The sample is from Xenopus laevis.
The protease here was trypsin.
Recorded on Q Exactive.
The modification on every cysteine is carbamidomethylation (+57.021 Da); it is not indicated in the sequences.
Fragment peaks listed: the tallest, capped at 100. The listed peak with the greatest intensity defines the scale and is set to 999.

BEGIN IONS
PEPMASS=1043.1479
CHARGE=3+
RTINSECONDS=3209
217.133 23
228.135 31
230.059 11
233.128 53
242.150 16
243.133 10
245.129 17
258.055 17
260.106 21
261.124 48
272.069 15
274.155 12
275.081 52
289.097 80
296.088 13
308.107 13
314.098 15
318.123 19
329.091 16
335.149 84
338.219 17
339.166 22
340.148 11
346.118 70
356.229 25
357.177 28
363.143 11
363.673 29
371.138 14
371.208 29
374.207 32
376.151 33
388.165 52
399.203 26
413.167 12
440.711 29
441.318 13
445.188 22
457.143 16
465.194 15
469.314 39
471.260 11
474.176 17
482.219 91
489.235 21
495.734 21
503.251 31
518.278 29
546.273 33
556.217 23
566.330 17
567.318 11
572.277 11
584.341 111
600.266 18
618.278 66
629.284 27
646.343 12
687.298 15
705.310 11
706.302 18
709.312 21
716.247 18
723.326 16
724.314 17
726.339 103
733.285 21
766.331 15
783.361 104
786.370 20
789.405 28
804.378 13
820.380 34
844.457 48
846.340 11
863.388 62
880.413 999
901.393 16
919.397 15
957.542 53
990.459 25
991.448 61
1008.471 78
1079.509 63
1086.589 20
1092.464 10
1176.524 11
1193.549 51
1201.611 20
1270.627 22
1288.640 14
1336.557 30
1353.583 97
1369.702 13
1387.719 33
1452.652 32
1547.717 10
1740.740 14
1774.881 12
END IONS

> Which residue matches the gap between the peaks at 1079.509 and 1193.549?
The spacing of 114.040 matches asparagine (N), whose residue mass is 114.043.

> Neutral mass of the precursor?
3126.422 Da = 3 × (m/z − 1.00728).

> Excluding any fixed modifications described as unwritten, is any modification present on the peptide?
No modifications to list.

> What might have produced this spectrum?
KVQIDPYLEDSVCQVCNAQPGPFFCR
Conf.: 99%

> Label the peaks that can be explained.
335.149,y2
482.219,y3
629.284,y4
726.339,y5
363.673,y5^2
783.361,y6
880.413,y7
440.711,y7^2
1008.471,y8
1079.509,y9
1193.549,y10
1353.583,y11
1452.652,y12
1740.740,y14
356.229,b3
469.314,b4
584.341,b5
844.457,b7
957.542,b8
1086.589,b9
1201.611,b10
1288.640,b11
1387.719,b12
1774.881,b15
318.123,y2-NH3
465.194,y3-NH3
709.312,y5-NH3
766.331,y6-NH3
863.388,y7-NH3
991.448,y8-NH3
1176.524,y10-NH3
1336.557,y11-NH3
338.219,b3-H2O
566.330,b5-H2O
567.318,b5-NH3
1270.627,b11-H2O
1369.702,b12-H2O
441.318,a4
217.133,internal PF-CO
228.135,internal VQ
233.128,internal PY-CO
242.150,internal QI
243.133,internal LE
245.129,internal PF
260.106,internal VC
261.124,internal PY
275.081,internal CN
289.097,internal CQ
308.107,internal FC
346.118,internal CNA
357.177,internal QID
374.207,internal PYL
376.151,internal DPY
388.165,internal VCQ
399.203,internal PGPF
445.188,internal VCNA
474.176,internal CNAQ
489.235,internal IDPY
503.251,internal PYLE
546.273,internal PGPFF
618.278,internal PYLED
705.310,internal PYLEDS
706.302,internal PGPFFC

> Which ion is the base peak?
The m/z 880.413 peak is y7, meaning the last 7 residues (PGPFFCR), charge 1+.

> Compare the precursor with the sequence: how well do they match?
The m/z should be 1043.1527 in theory, so the error is -4.6 ppm.

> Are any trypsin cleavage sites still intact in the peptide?
missed=1; after K1.

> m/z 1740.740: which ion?
You are looking at y14 at m/z 1740.740, which corresponds to the last 14 residues (CQVCNAQPGPFFCR), charge 1+.